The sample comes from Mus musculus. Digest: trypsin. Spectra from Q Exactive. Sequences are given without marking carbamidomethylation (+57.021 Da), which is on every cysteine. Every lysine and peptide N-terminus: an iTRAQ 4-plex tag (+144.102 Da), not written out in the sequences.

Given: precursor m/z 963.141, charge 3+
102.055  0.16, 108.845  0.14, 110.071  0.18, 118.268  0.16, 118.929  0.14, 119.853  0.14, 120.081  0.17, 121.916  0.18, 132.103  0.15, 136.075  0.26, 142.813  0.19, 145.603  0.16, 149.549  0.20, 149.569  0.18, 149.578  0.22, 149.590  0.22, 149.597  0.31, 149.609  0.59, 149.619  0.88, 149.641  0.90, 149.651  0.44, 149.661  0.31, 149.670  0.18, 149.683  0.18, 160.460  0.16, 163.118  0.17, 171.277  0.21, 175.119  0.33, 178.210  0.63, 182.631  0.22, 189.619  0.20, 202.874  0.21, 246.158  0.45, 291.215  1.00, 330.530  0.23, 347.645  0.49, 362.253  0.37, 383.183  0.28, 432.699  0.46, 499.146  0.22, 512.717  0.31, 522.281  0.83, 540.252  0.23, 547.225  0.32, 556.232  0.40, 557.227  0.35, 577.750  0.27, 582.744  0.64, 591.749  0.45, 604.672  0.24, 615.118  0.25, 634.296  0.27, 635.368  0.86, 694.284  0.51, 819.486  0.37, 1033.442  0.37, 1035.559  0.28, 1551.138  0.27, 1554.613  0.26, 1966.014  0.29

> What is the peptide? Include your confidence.
N(+0.98)HCHVACSALITDDLTDAILCAK
Est. probability: 98%

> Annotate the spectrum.
* 291.22 = y1
* 362.25 = y2
* 522.28 = y3
* 635.37 = y4
* 819.49 = y6
* 1035.56 = y8
* 557.23 = b3
* 694.28 = b4
* 347.65 = b4++
* 432.70 = b6++
* 512.72 = b7++
* 556.23 = b8++
* 591.75 = b9++
* 547.23 = b8-H2O++
* 582.74 = b9-H2O++
* 110.07 = H immonium

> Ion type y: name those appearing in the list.
y1, y2, y3, y4, y6 and y8.